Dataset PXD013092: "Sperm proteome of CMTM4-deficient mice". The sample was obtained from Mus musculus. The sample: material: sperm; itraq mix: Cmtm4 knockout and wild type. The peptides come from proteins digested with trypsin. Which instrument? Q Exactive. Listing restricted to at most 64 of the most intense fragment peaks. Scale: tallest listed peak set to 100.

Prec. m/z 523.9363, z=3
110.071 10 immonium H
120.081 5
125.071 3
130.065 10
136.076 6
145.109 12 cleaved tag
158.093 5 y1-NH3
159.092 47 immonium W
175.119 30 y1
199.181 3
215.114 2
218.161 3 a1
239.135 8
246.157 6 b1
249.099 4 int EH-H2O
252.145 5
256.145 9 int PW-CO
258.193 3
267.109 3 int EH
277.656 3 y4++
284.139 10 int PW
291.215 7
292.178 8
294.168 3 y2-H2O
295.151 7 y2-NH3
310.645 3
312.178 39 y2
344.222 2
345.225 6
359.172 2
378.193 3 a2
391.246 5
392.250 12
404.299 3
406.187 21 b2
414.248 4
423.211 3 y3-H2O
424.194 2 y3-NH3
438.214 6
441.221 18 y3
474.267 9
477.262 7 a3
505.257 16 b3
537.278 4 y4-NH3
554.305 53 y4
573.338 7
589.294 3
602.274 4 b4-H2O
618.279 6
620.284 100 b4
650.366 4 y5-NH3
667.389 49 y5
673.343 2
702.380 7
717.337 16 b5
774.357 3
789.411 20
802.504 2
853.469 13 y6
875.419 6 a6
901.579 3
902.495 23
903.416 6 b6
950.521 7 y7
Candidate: [iTRAQ4plex]-TC[Carbamidomethyl]VDPWLLEHR (0.99)
Modified residues: an iTRAQ 4-plex tag on the N-terminus and carbamidomethylation on C2; Formula: C67[13C]3H108N19[15N]O19S; Theoretical neutral mass: 1568.7891 Da; Explained intensity: 74%; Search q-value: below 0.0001; Protein match: E3 ubiquitin-protein ligase RNF128 (Rnf128, Q9D304); Protein positions: 302-312; Neutral mass: 1568.787 Da; Order taken from the database: none